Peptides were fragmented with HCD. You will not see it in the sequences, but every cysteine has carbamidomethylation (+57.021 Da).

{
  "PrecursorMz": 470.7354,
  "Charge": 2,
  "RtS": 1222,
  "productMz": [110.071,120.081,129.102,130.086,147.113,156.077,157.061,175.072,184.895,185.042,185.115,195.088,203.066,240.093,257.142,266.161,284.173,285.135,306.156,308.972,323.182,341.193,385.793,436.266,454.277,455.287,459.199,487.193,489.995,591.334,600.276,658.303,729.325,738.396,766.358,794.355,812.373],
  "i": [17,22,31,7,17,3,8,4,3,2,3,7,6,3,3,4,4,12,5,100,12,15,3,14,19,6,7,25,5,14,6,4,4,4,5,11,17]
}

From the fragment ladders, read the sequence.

The precursor at m/z 470.7354 with charge 2+ has a neutral mass of 939.456 Da.

Start at 19.018 (water plus a proton) and follow the y series from the C-terminus:
y1 147.113: +128.095 = K
y2 284.173: +137.060 = H
y3 341.193: +57.020 = G
y4 454.277: +113.084 = L/I
y5 591.334: +137.057 = H
y6 738.396: +147.062 = F
Intact peptide (MH+) less the final y ion: 202.07 = a gap (could be A + M, or D + S, in either order)

Beginning at a proton (1.007), read the b ions from the N-terminus:
b2 203.066: +202.059 = a gap (could be A + M, or D + S, in either order)
b4 487.193: +284.127 = a gap (could be F + H, in either order)
b5 600.276: +113.083 = L/I
b7 794.355: +194.079 = a gap (could be G + H, in either order)
Between the last b ion and the whole peptide (MH+ - H2O): 128.10 = K

Result: [202.059]FHLGHK, incomplete where a mass is shown. Read L as L or I.

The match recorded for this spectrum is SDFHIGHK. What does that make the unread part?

Gap 202.059 -> SD (202.059)
Total: 939.456 Da calculated, 939.456 Da from the precursor.

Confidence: very strong, 99%
Peaks accounted for:
110.07	Imm-H
120.08	Imm-F
129.10	y1-18
130.09	y1-17
147.11	y1
175.07	a2
203.07	b2
266.16	y2-18
284.17	y2
323.18	y3-18
341.19	y3
436.27	y4-18
454.28	y4
459.20	a4
487.19	b4
591.33	y5
600.28	b5
738.40	y6
766.36	a7
794.36	b7